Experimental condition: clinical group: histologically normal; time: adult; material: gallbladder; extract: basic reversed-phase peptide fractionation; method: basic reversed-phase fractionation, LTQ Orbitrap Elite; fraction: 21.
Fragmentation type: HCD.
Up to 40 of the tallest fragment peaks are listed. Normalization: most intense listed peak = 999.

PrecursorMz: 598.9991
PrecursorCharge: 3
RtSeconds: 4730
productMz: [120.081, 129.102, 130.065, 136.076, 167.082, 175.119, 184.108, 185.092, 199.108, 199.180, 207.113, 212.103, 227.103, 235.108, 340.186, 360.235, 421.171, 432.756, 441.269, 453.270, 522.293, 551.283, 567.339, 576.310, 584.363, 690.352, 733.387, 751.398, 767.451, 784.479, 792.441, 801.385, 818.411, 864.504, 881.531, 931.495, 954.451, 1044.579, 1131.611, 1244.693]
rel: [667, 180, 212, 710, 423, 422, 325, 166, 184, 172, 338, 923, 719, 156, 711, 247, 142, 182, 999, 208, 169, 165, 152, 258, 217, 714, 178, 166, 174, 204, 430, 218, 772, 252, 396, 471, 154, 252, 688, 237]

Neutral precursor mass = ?
It is 1793.975 Da, since (m/z − 1.00728) × 3 gives that value.

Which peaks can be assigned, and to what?
175.12 y(1)
360.24 y(3)
576.31 y(5)
690.35 y(6)
818.41 y(7)
931.50 y(8)
1044.58 y(9)
1131.61 y(10)
1244.69 y(11)
792.44 y(14)++
212.10 b(2)
551.28 b(5)
751.40 b(7)
801.39 y(7)-NH3
421.17 b(4)-NH3
733.39 b(7)-H2O
184.11 a(2)
199.11 internal PE-CO
227.10 internal PE
340.19 internal PEL
453.27 internal PELL

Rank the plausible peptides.
* PNPELLSLLQNSEGKR: secure, 99%

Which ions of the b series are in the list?
b2, b5 and b7.

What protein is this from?
Synaptopodin-2 (SYNPO2, Q9UMS6), residues 706 to 721.